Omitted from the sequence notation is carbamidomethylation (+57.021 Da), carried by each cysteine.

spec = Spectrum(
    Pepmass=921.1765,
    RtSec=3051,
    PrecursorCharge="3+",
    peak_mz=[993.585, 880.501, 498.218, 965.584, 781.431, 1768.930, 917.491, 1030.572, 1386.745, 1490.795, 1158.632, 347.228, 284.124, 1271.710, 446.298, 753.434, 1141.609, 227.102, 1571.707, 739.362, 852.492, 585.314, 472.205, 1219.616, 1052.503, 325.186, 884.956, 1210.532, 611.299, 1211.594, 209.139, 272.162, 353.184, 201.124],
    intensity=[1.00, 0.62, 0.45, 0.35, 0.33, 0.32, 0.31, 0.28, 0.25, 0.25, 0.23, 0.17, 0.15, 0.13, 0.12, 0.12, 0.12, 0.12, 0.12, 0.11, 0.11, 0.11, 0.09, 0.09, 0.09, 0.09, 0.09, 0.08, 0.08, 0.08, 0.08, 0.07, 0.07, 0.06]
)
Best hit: SRVGNAPVVIPEGVDIQIDDQIVTVK
How sure: 0.90
Modified residues: none
Elemental formula: C121H205N33O40
Calculated monoisotopic mass: 2760.5022 Da
Intensity explained: 85%
From protein: Large ribosomal subunit protein uL6 (rplF, E6MHL1)
Position in protein: 2-27
Species: Pseudoramibacter alactolyticus
Order not fixed by the main ion series: S1-A6, P7-V8, P11-V14, D19-I22, T24-K26
Interpreted peaks: y(3) (347.228), y(4) (446.298), y(8) (917.491), y(9) (1030.572), y(10) (1158.632), y(11) (1271.710), y(12) (1386.745), y(16) (1768.930), y(16)++ (884.956), b(6) (585.314), b(8) (781.431), b(9) (880.501), b(10) (993.585), b(15) (1490.795), y(10)-NH3 (1141.609), a(8) (753.434), a(10) (965.584), internal VT (201.124), internal PE (227.102), internal PEG (284.124), internal QIDD (472.205), internal PEGVD (498.218), internal PEGVDI (611.299)

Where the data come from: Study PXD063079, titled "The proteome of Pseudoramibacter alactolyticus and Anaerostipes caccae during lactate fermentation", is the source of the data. Species in the dataset: Anaerostipes caccae and Pseudoramibacter alactolyticus. Conditions of this sample: material: cells; time: mid-exponential phase. Digestion was done with trypsin. The measurements used Q Exactive as the mass spectrometer and HCD for fragmentation.